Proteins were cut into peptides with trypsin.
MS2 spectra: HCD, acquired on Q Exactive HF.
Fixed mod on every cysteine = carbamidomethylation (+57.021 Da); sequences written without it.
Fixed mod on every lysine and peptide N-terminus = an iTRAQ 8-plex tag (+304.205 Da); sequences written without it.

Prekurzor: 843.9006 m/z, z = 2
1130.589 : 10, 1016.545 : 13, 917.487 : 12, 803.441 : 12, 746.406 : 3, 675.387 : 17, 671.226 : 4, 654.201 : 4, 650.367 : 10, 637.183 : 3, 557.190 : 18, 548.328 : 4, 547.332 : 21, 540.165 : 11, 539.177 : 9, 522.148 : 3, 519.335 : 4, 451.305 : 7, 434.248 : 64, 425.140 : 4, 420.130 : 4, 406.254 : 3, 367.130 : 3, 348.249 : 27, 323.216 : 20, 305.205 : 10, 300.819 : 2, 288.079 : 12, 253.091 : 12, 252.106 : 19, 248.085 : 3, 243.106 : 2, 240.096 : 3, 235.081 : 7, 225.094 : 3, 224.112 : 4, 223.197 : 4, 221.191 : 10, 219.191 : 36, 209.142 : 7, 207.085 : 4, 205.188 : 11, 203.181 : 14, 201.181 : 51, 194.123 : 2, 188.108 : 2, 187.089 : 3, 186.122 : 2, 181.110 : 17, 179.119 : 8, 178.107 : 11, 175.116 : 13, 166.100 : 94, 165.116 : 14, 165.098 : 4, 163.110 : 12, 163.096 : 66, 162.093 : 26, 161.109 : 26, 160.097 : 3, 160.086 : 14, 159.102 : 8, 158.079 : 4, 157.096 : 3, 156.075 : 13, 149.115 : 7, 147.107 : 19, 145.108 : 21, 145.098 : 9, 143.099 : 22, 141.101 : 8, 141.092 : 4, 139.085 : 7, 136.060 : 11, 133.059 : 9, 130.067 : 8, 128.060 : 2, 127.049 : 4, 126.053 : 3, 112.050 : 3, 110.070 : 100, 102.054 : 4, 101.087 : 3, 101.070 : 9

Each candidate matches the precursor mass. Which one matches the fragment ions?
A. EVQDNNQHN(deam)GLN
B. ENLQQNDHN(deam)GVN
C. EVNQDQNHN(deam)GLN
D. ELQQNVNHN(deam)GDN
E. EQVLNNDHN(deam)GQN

Choice D, ELQQNVNHN(deam)GDN.

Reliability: 0.95
Explained peaks:
101.07	imm Q
102.05	imm E
110.07	imm H
133.06	y1
248.09	y2
288.08	y3-NH3
367.13	int. NHN(deam)
406.25	a1
420.13	y4
434.25	b1
519.34	a2
539.18	y5-H2O
540.17	y5-NH3
547.33	b2
557.19	y5
654.20	y6-NH3
671.23	y6
675.39	b3
803.44	b4
917.49	b5
1016.55	b6
1130.59	b7